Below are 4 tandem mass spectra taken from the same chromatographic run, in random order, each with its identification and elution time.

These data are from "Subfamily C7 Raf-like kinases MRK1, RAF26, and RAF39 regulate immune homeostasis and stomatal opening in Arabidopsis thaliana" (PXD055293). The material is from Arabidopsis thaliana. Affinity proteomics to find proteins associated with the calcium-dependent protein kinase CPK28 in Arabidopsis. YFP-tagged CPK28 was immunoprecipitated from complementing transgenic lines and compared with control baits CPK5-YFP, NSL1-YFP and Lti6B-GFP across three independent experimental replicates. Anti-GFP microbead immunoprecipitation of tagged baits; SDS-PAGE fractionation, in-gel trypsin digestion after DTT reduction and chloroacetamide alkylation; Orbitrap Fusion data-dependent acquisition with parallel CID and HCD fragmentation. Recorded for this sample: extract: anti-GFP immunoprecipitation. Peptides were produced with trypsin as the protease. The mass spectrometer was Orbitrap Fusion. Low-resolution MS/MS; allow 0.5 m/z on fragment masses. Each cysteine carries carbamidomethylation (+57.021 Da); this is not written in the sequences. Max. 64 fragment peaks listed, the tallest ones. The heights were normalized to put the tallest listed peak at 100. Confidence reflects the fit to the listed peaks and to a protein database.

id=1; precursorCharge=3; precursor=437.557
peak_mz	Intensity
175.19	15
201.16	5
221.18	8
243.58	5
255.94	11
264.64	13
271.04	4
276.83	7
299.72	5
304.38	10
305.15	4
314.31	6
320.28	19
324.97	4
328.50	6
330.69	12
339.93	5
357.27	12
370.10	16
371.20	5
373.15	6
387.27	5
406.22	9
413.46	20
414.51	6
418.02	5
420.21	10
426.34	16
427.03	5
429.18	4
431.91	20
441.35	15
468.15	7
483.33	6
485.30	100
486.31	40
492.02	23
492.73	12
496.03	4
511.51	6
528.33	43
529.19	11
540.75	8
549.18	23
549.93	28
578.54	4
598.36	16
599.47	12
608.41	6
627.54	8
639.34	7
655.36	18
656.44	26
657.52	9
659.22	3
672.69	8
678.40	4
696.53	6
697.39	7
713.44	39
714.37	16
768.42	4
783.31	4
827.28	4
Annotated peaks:
- y(1), 175.19
- y(3), 441.35
- y(3)++, 221.18
- y(4), 528.33
- y(5), 656.44
- y(6), 713.44
- y(6)++, 357.27
- b(5), 485.30
- b(6), 598.36
- b(6)++, 299.72
- b(7), 655.36
- y(5)-NH3, 639.34
- precursor-H2O+++, 431.91
- b(5) isotope, 486.31
- y(4) isotope, 529.19
- y(5) isotope, 657.52
- y(6) isotope, 714.37
Candidate: RGGVDLGQSHER - almost certain
RT: 17.8 min

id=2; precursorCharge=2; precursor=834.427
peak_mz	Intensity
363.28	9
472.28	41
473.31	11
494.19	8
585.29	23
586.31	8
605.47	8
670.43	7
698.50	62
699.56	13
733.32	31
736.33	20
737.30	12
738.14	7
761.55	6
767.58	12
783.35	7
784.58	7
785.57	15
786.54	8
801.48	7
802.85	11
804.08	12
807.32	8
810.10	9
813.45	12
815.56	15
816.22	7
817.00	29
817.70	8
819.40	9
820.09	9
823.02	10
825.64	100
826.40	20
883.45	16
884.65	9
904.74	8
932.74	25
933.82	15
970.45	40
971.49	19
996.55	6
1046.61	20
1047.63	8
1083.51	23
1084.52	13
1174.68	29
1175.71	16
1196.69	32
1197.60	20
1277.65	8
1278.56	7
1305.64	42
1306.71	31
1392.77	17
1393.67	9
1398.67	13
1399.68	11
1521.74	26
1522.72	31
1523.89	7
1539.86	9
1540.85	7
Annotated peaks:
- y(3), 363.28
- y(4), 494.19
- y(6), 736.33
- y(7), 883.45
- y(8), 970.45
- y(9), 1083.51
- y(10), 1196.69
- y(12), 1398.67
- b(4), 472.28
- b(5), 585.29
- b(6), 698.50
- b(7), 785.57
- b(9), 1046.61
- b(10), 1174.68
- b(11), 1305.64
- b(12), 1392.77
- b(13), 1521.74
- b(13)++, 761.55
- b(7)-H2O, 767.58
- a(6), 670.43
- precursor-H2O++, 825.64
- b(4) isotope, 473.31
- b(5) isotope, 586.31
- b(6) isotope, 699.56
- y(6) isotope, 737.30
- b(7) isotope, 786.54
- y(8) isotope, 971.49
- b(9) isotope, 1047.63
- y(9) isotope, 1084.52
- b(10) isotope, 1175.71
- y(10) isotope, 1197.60
- b(11) isotope, 1306.71
- b(12) isotope, 1393.67
- y(12) isotope, 1399.68
- b(13) isotope, 1522.72
Candidate: LRSDILSFNQMSEK - almost certain
RT: 37.2 min

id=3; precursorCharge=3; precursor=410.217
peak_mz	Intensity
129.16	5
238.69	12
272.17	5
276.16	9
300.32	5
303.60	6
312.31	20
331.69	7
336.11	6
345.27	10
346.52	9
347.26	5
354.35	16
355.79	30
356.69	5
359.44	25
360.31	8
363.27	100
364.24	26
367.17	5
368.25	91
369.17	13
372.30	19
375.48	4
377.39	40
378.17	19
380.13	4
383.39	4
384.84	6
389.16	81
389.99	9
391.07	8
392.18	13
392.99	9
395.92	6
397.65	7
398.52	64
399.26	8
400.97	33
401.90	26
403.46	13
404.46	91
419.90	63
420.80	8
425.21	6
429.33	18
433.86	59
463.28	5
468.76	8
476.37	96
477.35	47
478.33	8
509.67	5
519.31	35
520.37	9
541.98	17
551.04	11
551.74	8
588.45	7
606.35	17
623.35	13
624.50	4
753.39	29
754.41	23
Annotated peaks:
- y(2), 276.16
- y(3), 363.27
- y(4), 476.37
- y(4)++, 238.69
- y(5), 623.35
- y(5)++, 312.31
- y(6)++, 355.79
- y(7)++, 429.33
- y(10)++, 551.04
- b(4), 372.30
- b(5), 519.31
- b(6), 606.35
- b(7), 753.39
- b(7)++, 377.39
- b(8)++, 433.86
- y(3)-H2O, 345.27
- y(10)-H2O++, 541.98
- b(4)-H2O, 354.35
- b(6)-H2O, 588.45
- b(7)-H2O++, 368.25
- precursor-H2O+++, 404.46
- y(3) isotope, 364.24
- b(5) isotope, 520.37
- y(5) isotope, 624.50
Candidate: KSGVFSM(+15.99)ISTR - almost certain
RT: 25.2 min

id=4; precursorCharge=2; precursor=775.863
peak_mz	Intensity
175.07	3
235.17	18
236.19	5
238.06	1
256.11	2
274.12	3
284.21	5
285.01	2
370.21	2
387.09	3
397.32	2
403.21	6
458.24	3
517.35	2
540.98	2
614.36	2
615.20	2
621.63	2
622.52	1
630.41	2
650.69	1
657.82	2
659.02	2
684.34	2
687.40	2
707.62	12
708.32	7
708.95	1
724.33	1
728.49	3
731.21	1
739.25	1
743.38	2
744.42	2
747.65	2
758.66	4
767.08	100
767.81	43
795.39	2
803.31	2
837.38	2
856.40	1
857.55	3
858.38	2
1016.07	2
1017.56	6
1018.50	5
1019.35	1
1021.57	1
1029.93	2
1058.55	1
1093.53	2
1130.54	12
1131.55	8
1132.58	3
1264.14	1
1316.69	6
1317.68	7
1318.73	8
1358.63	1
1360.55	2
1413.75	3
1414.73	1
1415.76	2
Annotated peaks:
- y(1), 175.07
- y(3), 387.09
- y(4), 458.24
- y(7), 728.49
- y(8), 857.55
- y(9), 1017.56
- y(10), 1130.54
- y(11), 1316.69
- y(12), 1413.75
- y(12)++, 707.62
- b(2), 235.17
- b(3)-H2O, 403.21
- precursor-H2O++, 767.08
- precursor-NH3++, 767.81
- y(8) isotope, 858.38
- y(9) isotope, 1018.50
- y(10) isotope, 1131.55
- y(12) isotope, 1414.73
Candidate: HPWICENGVAPDR - almost certain
RT: 28.5 min